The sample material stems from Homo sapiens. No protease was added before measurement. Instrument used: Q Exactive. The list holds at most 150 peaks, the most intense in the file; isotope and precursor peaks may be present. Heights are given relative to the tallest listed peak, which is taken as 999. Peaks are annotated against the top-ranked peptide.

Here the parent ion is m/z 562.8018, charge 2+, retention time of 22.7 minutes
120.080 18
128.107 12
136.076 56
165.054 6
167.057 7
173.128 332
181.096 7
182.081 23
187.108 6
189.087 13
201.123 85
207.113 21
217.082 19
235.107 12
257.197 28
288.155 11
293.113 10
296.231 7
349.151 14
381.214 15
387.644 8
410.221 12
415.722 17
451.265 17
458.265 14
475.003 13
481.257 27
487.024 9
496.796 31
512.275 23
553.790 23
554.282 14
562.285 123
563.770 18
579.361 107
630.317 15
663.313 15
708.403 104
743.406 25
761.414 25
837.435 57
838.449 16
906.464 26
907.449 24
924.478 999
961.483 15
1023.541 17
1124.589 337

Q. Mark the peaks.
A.
y1 +Y: 182.081
y3 +RI: 451.265
y4 +K: 579.361
y5 +E: 708.403
y7 +SE: 924.478
y8 +V: 1023.541
y8++: 512.275
b2 +TV: 201.123
b3 +S: 288.155
b7++: 415.722
y6-H2O++: 410.221
y7-H2O: 906.464
y7-NH3: 907.449
a2: 173.128
precursor-H2O++: 553.790
precursor-NH3++: 554.282
precursor: 1124.589
int. VS: 187.108
int. SE-CO: 189.087
int. SE: 217.082
imm Y: 136.076

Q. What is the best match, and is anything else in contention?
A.
  TVSEEKRIY (confidence 0.99)

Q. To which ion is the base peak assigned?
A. m/z 924.478 is due to y7, that is, the last 7 residues (SEEKRIY), charge 1+.

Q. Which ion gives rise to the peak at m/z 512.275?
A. At m/z 512.275: y8++, corresponding to the last 8 residues (VSEEKRIY), charge 2+.

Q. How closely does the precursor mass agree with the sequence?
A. Theory gives m/z 562.8009; the error is then +1.5 ppm.